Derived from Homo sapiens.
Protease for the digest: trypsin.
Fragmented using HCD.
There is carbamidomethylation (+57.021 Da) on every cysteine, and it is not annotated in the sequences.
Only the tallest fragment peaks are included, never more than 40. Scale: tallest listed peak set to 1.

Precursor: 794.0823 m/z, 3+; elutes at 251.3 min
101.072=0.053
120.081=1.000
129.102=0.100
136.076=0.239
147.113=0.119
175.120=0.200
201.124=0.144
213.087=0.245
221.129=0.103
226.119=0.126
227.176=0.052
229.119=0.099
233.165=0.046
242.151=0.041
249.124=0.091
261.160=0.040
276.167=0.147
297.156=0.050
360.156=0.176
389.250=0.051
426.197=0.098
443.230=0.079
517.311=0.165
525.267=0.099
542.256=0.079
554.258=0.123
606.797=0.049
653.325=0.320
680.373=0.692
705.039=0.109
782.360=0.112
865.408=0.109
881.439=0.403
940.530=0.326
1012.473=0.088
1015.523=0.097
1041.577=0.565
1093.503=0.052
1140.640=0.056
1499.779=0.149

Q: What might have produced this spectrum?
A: LDPGAAEQVPDFVTFLYQITR
Match confidence: 99%
Other possibilities: n/a

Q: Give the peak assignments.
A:
  101.07 imm Q
  120.08 imm F
  136.08 imm Y
  175.12 y1
  201.12 a2
  213.09 int(DP)
  221.13 int(TF-CO)
  226.12 int(PGA)
  229.12 b2
  233.17 int(FL-CO)
  242.15 int(QI)
  249.12 int(TF)
  261.16 int(FL)
  276.17 y2
  297.16 int(PGAA)
  360.16 int(PDF)
  389.25 y3
  426.20 int(PGAAE)
  517.31 y4
  525.27 b6
  554.26 int(PGAAEQ)
  680.37 y5
  782.36 b8
  881.44 b9
  940.53 y7
  1041.58 y8
  1093.50 b11
  1140.64 y9
  1499.78 y12

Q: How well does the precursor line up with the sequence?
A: Computed m/z 794.0776, giving +5.9 ppm error.

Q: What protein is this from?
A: DNA mismatch repair protein Msh3 (MSH3, P20585), residues 1041 to 1061.